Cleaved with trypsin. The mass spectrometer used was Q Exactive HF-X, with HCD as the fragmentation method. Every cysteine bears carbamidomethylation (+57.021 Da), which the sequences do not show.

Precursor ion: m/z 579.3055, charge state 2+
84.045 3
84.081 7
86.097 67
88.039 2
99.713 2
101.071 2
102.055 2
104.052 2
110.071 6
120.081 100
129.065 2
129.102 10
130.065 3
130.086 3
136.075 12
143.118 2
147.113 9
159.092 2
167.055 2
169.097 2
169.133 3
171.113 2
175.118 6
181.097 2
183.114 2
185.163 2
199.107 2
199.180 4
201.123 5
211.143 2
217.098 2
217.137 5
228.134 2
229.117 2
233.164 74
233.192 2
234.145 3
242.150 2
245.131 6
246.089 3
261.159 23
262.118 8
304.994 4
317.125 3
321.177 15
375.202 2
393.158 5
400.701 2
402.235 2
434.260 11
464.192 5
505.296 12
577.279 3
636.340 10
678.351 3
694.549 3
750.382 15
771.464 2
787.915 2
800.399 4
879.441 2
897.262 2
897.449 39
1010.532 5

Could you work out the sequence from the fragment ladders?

A precursor at m/z 579.3055 with charge 2+ means a neutral mass of 1156.596 Da.

y ladder (C-terminus first), start = water + proton (19.018):
y1 147.113: +128.095 = K
y2 234.145: +87.032 = S
y3 321.177: +87.032 = S
y4 434.260: +113.083 = L/I
y5 505.296: +71.036 = A
y6 636.340: +131.044 = M
y7 750.382: +114.042 = N
y8 897.449: +147.067 = F
y9 1010.532: +113.083 = L/I
From the final y ion to the full peptide (MH+): 147.07 = F

Peptide: FLFNMALSSK | calculated mass: 1156.595 Da. Note that the steps do not separate L from I.

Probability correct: 0.99
Labelled peaks: 147.113 = y1 +K | 234.145 = y2 +S | 321.177 = y3 +S | 434.260 = y4 +L | 505.296 = y5 +A | 636.340 = y6 +M | 750.382 = y7 +N | 897.449 = y8 +F | 1010.532 = y9 +L | 261.159 = b2 +FL | 129.102 = y1-H2O | 130.086 = y1-NH3 | 879.441 = y8-H2O | 233.164 = a2 | 183.114 = int(LS-H2O) | 201.123 = int(LS) | 246.089 = int(NM) | 262.118 = int(FN) | 317.125 = int(NMA) | 375.202 = int(LFN) | 393.158 = int(FNM) | 84.081 = imm(K-NH3) | 86.097 = imm(L/I) | 104.052 = imm(M) | 120.081 = imm(F)